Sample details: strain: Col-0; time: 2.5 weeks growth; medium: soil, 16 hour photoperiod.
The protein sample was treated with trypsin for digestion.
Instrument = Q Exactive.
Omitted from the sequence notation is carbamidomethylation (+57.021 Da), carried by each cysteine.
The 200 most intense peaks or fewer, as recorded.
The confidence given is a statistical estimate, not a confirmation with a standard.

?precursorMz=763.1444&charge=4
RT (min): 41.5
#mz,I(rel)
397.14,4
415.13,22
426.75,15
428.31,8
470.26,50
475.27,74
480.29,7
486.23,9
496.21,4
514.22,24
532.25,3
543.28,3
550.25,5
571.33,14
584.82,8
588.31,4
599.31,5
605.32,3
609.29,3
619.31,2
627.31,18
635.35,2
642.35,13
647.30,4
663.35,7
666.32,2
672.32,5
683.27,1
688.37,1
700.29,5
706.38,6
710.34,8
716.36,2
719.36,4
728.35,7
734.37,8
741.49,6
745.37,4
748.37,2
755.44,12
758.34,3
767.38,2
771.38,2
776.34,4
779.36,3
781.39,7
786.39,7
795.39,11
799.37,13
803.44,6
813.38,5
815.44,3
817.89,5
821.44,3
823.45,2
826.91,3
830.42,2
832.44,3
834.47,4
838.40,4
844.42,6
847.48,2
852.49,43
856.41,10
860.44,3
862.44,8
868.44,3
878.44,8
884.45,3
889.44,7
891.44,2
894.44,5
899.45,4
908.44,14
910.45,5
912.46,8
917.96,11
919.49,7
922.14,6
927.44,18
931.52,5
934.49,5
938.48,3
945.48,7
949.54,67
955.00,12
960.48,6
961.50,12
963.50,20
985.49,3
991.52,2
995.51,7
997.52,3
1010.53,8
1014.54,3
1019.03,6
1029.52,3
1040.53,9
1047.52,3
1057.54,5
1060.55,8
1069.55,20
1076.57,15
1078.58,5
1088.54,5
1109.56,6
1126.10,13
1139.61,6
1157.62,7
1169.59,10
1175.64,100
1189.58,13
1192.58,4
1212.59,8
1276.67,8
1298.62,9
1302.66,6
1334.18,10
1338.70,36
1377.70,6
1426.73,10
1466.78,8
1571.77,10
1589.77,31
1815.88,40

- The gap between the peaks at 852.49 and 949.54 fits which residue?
  A residue mass of 97.05, that of proline (P), matches the observed gap of 97.05.

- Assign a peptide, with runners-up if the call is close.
  1. WVPDSDVITQALEEKYPEPPLATPPEK, very strong, 99%

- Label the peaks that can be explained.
  - 426.75: y8++
- 470.26: y4
- 475.27: y9++
- 480.29: PPLAT internal
- 514.22: PDSDV internal
- 627.31: PDSDVI internal
- 642.35: y6
- 700.29: b6
- 755.44: y7
- 799.37: b7
- 834.47: y8-H2O
- 852.49: y8
- 894.44: b8-H2O
- 912.46: b8
- 919.49: y16++
- 922.14: y25+++
- 931.52: y9-H2O
- 949.54: y9
- 955.00: y17++
- 1010.53: y18-NH3++
- 1019.03: y18++
- 1069.55: y19++
- 1078.58: y10
- 1126.10: y20++
- 1157.62: y11-H2O
- 1175.64: y11
- 1212.59: b11
- 1276.67: y23++
- 1334.18: y24++
- 1338.70: y12
- 1466.78: y13

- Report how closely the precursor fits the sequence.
  By calculation the m/z is 763.1406, which means an error of +5.0 ppm.

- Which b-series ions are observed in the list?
  b6, b7, b8 and b11.

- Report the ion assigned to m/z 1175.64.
  The annotation at m/z 1175.64 is y11, which stands for the last 11 residues (PEPPLATPPEK), charge 1+.

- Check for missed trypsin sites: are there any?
  Yes: after K15 (1 in all).